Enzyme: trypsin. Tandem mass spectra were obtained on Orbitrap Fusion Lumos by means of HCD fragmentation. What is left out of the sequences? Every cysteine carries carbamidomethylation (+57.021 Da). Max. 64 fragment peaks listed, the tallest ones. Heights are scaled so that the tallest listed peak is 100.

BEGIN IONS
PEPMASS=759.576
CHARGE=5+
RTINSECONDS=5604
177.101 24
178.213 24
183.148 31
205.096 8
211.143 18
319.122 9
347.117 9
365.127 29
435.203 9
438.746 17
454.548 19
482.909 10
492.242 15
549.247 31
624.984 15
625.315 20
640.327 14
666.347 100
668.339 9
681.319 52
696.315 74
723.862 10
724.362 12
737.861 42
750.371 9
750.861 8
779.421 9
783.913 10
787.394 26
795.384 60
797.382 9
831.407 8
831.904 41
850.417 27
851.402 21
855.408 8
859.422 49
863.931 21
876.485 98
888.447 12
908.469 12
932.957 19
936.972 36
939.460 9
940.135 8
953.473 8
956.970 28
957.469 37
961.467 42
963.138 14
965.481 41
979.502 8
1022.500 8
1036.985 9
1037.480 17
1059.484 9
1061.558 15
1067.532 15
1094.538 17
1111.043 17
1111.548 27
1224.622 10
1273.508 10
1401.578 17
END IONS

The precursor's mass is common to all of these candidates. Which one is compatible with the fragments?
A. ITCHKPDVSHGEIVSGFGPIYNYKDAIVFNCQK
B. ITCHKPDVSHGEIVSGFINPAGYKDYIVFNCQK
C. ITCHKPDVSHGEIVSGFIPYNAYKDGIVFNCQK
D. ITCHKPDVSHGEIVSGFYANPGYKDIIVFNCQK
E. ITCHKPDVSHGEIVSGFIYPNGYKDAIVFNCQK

A, ITCHKPDVSHGEIVSGFGPIYNYKDAIVFNCQK. b and y ion matches: 24 for A, 16 for B, 16 for C, 16 for D and 18 for E.

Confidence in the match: 99%
Interpreted peaks:
m/z 177.101: internal-GF-CO
m/z 183.148: internal-PI-CO
m/z 205.096: internal-GF
m/z 211.143: internal-PI
m/z 435.203: y3
m/z 454.548: b12+++
m/z 492.242: b13+++
m/z 549.247: y4
m/z 624.984: y15+++
m/z 625.315: y15+++ M+1
m/z 640.327: b5
m/z 681.319: b12++
m/z 696.315: y5
m/z 737.861: b13++
m/z 750.371: y12++
m/z 787.394: b14++
m/z 795.384: y6
m/z 831.904: y13++
m/z 850.417: b16-H2O++
m/z 859.422: b16++
m/z 888.447: y14++
m/z 908.469: y7
m/z 932.957: b17++
m/z 936.972: y15++
m/z 956.970: y16-NH3++
m/z 957.469: y16-NH3++ M+1
m/z 961.467: b18++
m/z 965.481: y16++
m/z 979.502: y8
m/z 1067.532: y18++
m/z 1094.538: y9
m/z 1111.043: y19++
m/z 1111.548: y19++ M+1